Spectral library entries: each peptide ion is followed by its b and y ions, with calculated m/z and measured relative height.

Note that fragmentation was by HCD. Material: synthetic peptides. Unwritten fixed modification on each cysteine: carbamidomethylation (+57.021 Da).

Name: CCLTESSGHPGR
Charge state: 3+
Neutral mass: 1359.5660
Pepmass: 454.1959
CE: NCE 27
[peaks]
	165.100;0.01 = y3++
	175.119;0.07 = y1
	232.140;0.04 = y2
	233.630;0.09 = y4++
	262.140;0.06 = y5++
	305.656;0.11 = y6++
	321.069;0.44 = b2
	329.193;1.00 = y3
	349.172;0.37 = y7++
	413.694;0.32 = y8++
	434.153;0.16 = b3
	464.218;0.98 = y9++
	466.252;0.10 = y4
	516.697;0.08 = b9++
	520.760;0.92 = y10++
	523.274;0.21 = y5
	535.200;0.05 = b4
	600.775;0.23 = y11++
	610.306;0.17 = y6
	664.243;0.04 = b5
	697.338;0.37 = y7
	826.380;0.17 = y8
	927.428;0.12 = y9
END

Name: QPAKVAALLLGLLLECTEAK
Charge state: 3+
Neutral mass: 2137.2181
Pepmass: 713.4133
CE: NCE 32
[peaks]
	147.113;0.16 = y1
	218.150;0.22 = y2
	297.156;0.03 = b3
	347.193;0.11 = y3
	448.240;0.19 = y4
	482.244;0.02 = y8++
	531.837;0.17 = b11++
	588.379;0.03 = b12++
	595.356;0.02 = b6
	608.271;0.38 = y5
	737.313;0.73 = y6
	779.477;0.08 = b8
	850.398;1.00 = y7
	892.561;0.13 = b9
	963.482;0.44 = y8
	1062.667;0.12 = b11
	1076.566;0.10 = y9
	1133.587;0.38 = y10
	1246.671;0.07 = y11
END

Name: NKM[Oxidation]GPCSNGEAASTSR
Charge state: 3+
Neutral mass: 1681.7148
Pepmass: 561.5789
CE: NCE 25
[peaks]
	243.145;0.18 = b2
	363.199;0.11 = y3
	447.202;0.11 = b4
	450.231;0.62 = y4
	453.184;0.14 = b8++
	481.695;0.10 = b9++
	521.268;0.71 = y5
	546.216;0.39 = b10++
	581.734;0.22 = b11++
	592.305;1.00 = y6
	618.767;0.16 = y12++
	704.285;0.12 = b6
	720.796;0.16 = y14++
	778.369;0.33 = y8
	979.444;0.13 = y10
END

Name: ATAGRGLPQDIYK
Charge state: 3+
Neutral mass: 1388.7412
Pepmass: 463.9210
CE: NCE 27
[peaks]
	147.113;0.05 = y1
	173.092;0.11 = b2
	310.176;0.09 = y2
	314.182;0.01 = b7++
	362.709;0.01 = b8++
	382.203;0.14 = y6++
	423.260;0.05 = y3
	484.251;0.01 = b10++
	514.273;0.01 = b6
	538.287;0.05 = y4
	545.306;0.01 = y9++
	573.817;0.16 = y10++
	609.336;1.00 = y11++
	627.357;0.08 = b7
	659.859;0.34 = y12++
	666.346;0.03 = y5
	763.398;0.15 = y6
	933.504;0.01 = y8
	967.496;0.01 = b10
END

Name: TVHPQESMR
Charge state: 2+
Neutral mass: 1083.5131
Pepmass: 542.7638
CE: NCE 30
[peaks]
	175.119;0.13 = y1
	201.123;0.03 = b2
	338.182;0.46 = b3
	374.176;0.18 = y6++
	442.706;0.68 = y7++
	492.240;0.02 = y8++
	650.293;0.07 = y5
	747.345;1.00 = y6
	884.404;0.13 = y7
END

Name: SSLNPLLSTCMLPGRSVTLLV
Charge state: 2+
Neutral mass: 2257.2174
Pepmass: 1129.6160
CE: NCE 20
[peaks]
	231.170;0.05 = y2
	402.198;0.09 = b4
	445.302;0.08 = y4
	499.251;0.02 = b5
	612.335;0.08 = b6
	725.419;0.22 = b7
	812.451;0.07 = b8
	814.418;0.04 = b15++
	844.525;0.04 = y8
	907.469;0.09 = b17++
	913.499;0.10 = b9
	929.020;0.20 = y17++
	941.578;1.00 = y9
	957.992;0.25 = b18++
	986.042;0.05 = y18++
	1014.534;0.60 = b19++
	1054.662;0.14 = y10
	1071.077;0.81 = b20++
	1073.530;0.05 = b10
	1185.702;0.07 = y11
	1204.570;0.07 = b11
	1317.654;0.34 = b12
	1345.733;0.10 = y12
	1414.707;0.02 = b13
	1446.781;0.09 = y13
	1533.813;0.26 = y14
	1627.829;0.05 = b15
	1646.897;0.08 = y15
	1813.930;0.07 = b17
	1857.034;0.05 = y17
END

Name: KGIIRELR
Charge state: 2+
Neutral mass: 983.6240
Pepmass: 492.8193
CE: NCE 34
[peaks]
	175.119;0.61 = y1
	186.124;0.03 = b2
	288.203;1.00 = y2
	299.208;0.04 = b3
	343.719;0.02 = y5++
	400.261;0.03 = y6++
	405.763;0.02 = b7++
	412.292;0.03 = b4
	417.246;0.05 = y3
	428.772;0.11 = y7++
	568.393;0.06 = b5
	573.347;0.03 = y4
	686.431;0.02 = y5
	697.436;0.51 = b6
	810.520;0.14 = b7
	856.536;0.03 = y7
END

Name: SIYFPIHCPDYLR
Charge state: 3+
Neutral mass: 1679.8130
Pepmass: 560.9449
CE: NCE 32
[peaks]
	175.119;0.10 = y1
	201.123;0.37 = b2
	288.203;0.01 = y2
	332.177;0.01 = y5++
	364.187;0.07 = b3
	412.192;0.03 = y6++
	451.266;0.22 = y3
	480.721;0.75 = y7++
	511.255;0.01 = b4
	537.263;0.07 = y8++
	558.271;0.01 = b9++
	585.790;1.00 = y9++
	659.324;0.29 = y10++
	663.346;0.45 = y5
	740.856;0.14 = y11++
	823.377;0.41 = y6
	960.436;0.34 = y7
	1073.520;0.07 = y8
	1170.572;0.22 = y9
END

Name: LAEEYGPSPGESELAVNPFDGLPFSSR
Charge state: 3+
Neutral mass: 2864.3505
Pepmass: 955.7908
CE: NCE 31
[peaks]
	175.119;0.05 = y1
	185.128;0.09 = b2
	314.171;0.06 = b3
	349.183;0.10 = y3
	443.214;0.10 = b4
	561.783;0.15 = y10++
	593.304;0.65 = y5
	606.277;0.12 = b5
	618.804;0.07 = y11++
	763.410;0.49 = y7
	847.383;0.15 = b8
	878.437;0.24 = y8
	1025.505;0.16 = y9
	1122.558;1.00 = y10
	1130.500;0.07 = b11
	1236.601;0.47 = y11
	1335.669;0.12 = y12
	1346.575;0.25 = b13
	1406.706;0.07 = y13
END

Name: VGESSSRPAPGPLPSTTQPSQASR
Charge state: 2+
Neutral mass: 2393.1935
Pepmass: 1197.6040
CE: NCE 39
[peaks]
	157.097;0.18 = b2
	175.119;0.75 = y1
	262.151;0.15 = y2
	286.140;0.20 = b3
	333.188;0.14 = y3
	373.172;0.11 = b4
	461.247;0.16 = y4
	618.323;0.11 = b13++
	645.331;0.76 = y6
	703.337;0.66 = b7
	762.394;0.25 = y15++
	773.390;0.19 = y7
	871.427;0.39 = b9
	874.438;0.23 = y8
	924.490;0.14 = y18++
	968.480;0.13 = b10
	975.485;0.18 = y9
	1011.522;0.12 = y20++
	1025.501;0.10 = b11
	1055.038;0.63 = y21++
	1062.517;0.12 = y10
	1159.570;1.00 = y11
	1235.638;0.51 = b13
	1369.707;0.22 = y13
	1426.729;0.18 = y14
	1523.781;0.80 = y15
	1594.818;0.18 = y16
	1691.871;0.74 = y17
	1749.877;0.22 = b18
END

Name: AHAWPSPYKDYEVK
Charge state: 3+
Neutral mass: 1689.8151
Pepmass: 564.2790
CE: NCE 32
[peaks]
	147.113;0.33 = y1
	209.103;1.00 = b2
	246.181;0.40 = y2
	280.140;0.53 = b3
	282.140;0.03 = b5++
	325.656;0.04 = b6++
	375.224;0.03 = y3
	391.208;0.03 = y6++
	466.220;0.32 = b4
	472.740;0.01 = y7++
	521.266;0.45 = y8++
	538.287;0.17 = y4
	563.273;0.02 = b5
	564.782;0.15 = y9++
	577.275;0.05 = b10++
	613.309;0.47 = y10++
	650.305;0.20 = b6
	653.314;0.22 = y5
	658.807;0.01 = b11++
	706.348;0.15 = y11++
	723.328;0.06 = b12++
	741.867;0.15 = y12++
	781.409;0.21 = y6
	810.396;0.01 = y13++
	910.421;0.05 = b8
	944.472;0.13 = y7
	1041.525;0.28 = y8
	1128.557;0.09 = y9
	1225.610;0.18 = y10
	1445.648;0.01 = b12
END

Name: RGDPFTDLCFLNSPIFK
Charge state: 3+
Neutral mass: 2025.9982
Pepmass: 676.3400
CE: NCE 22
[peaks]
	147.113;0.27 = y1
	214.130;0.01 = b2
	287.143;0.04 = b5++
	294.181;0.24 = y2
	329.157;0.11 = b3
	337.666;0.05 = b6++
	353.200;0.01 = y6++
	395.180;0.20 = b7++
	407.265;0.02 = y3
	409.742;0.13 = y7++
	426.210;0.05 = b4
	451.722;0.51 = b8++
	483.276;0.29 = y8++
	504.318;0.48 = y4
	531.737;0.45 = b9++
	563.292;0.36 = y9++
	573.278;0.17 = b5
	591.350;0.40 = y5
	605.271;0.38 = b10++
	619.834;0.08 = y10++
	661.814;0.25 = b11++
	674.326;0.11 = b6
	677.347;0.08 = y11++
	705.393;1.00 = y6
	718.835;0.07 = b12++
	727.871;0.01 = y12++
	762.351;0.33 = b13++
	789.353;0.62 = b7
	810.877;0.02 = b14++
	818.477;0.53 = y7
	849.932;0.01 = y14++
	867.419;0.07 = b15++
	902.437;0.42 = b8
	940.954;0.05 = b16++
	965.545;0.52 = y8
	1062.467;0.31 = b9
	1125.576;0.26 = y9
	1209.536;0.22 = b10
	1238.660;0.02 = y10
	1322.620;0.03 = b11
	1353.687;0.01 = y11
	1436.663;0.01 = b12
	1454.735;0.01 = y12
	1523.695;0.01 = b13
END

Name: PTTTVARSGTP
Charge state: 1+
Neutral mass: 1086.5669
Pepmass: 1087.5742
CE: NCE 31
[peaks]
	401.203;0.13 = b4
	500.271;0.09 = b5
	517.273;0.05 = y5
	571.309;0.05 = b6
	588.310;0.06 = y6
	727.410;0.23 = b7
	871.463;0.05 = b9
	889.474;0.06 = y9
	972.511;0.22 = b10
	990.521;1.00 = y10
END

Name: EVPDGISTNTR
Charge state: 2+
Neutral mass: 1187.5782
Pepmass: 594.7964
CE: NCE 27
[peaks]
	175.119;0.01 = y1
	229.118;0.04 = b2
	276.167;0.01 = y2
	390.210;0.01 = y3
	480.741;1.00 = y9++
	491.257;0.02 = y4
	530.275;0.01 = y10++
	578.289;0.15 = y5
	611.304;0.01 = b6
	691.373;0.01 = y6
	748.395;0.07 = y7
	863.422;0.06 = y8
	960.474;0.19 = y9
END